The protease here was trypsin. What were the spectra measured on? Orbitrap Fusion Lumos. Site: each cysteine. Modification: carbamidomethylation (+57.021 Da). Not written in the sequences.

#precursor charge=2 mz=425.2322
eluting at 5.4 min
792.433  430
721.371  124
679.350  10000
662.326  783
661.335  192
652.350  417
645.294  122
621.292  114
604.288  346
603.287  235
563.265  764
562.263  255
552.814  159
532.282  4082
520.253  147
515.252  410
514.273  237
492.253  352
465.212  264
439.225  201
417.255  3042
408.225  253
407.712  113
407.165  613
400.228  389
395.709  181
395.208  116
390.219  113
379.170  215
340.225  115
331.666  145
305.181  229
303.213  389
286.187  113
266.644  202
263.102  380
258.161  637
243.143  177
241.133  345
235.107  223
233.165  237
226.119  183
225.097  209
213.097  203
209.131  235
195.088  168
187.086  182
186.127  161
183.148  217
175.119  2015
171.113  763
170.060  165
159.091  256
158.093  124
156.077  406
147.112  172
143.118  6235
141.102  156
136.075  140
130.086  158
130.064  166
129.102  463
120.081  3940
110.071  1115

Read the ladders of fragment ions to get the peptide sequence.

The neutral mass calculated from the precursor m/z 425.2322 and charge 2+ is 848.450 Da.

From a start of water plus a proton (19.018), the y ions read from the C-terminal end:
y1 175.119: +156.101 = R
y2 303.213: +128.094 = K
y3 417.255: +114.042 = N
y4 532.282: +115.027 = D
y5 679.350: +147.068 = F
y6 792.433: +113.083 = L/I
Remainder from the last y ion to MH+: 57.02 = G

The matched peptide reads GLFDNKR and has a calculated mass of 848.450 Da. These steps cannot tell L from I.

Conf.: 99%
Ion assignments: 679.350 is y5, 143.118 is a2, 532.282 is y4, 120.081 is F immonium, 417.255 is y3, 175.119 is y1, 662.326 is y5-NH3, 171.113 is b2, 792.433 is y6, 515.252 is y4-NH3, 400.228 is y3-NH3, 303.213 is y2, 263.102 is int FD, 514.273 is y4-H2O, 235.107 is int FD-CO, 266.644 is y4 2+, 661.335 is y5-H2O, 243.143 is int NK, 331.666 is y5-NH3 2+, 158.093 is y1-NH3, 286.187 is y2-NH3